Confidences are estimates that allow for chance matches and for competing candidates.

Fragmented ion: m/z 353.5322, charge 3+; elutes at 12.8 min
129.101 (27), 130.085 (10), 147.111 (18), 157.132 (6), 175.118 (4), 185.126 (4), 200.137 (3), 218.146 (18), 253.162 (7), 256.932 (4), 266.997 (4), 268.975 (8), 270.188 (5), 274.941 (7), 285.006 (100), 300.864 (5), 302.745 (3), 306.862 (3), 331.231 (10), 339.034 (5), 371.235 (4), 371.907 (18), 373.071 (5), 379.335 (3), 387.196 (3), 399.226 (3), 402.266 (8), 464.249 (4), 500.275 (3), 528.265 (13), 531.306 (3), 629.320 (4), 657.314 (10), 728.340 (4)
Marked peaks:
147.111 y(1)+
218.146 y(2)+
331.231 y(3)+
402.266 y(4)+
531.306 y(5)+
270.188 b(2)+
399.226 b(3)+
528.265 b(4)+
657.314 b(5)+
728.340 b(6)+
129.101 y(1)-H2O+
130.085 y(1)-NH3+
200.137 y(2)-H2O+
464.249 y(8)-H2O++
253.162 b(2)-NH3+
371.235 a(3)+
500.275 a(4)+
629.320 a(5)+
Best match: IREEEALAK, 0.99
Mods: none | Elemental formula: C45H79N13O16 | Precursor mass error: -1.9 ppm | Matched intensity: 46% | Cleavages seen: 7 of 8 | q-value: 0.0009 | Taxon: Arabidopsis thaliana | Neutral mass: 1057.575 Da

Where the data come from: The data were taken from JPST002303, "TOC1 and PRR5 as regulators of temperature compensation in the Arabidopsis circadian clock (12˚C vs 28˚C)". This one is from Arabidopsis thaliana. Proteins were subjected to digestion with trypsin. Acquisition details: instrument Orbitrap Exploris 480, fragmentation HCD.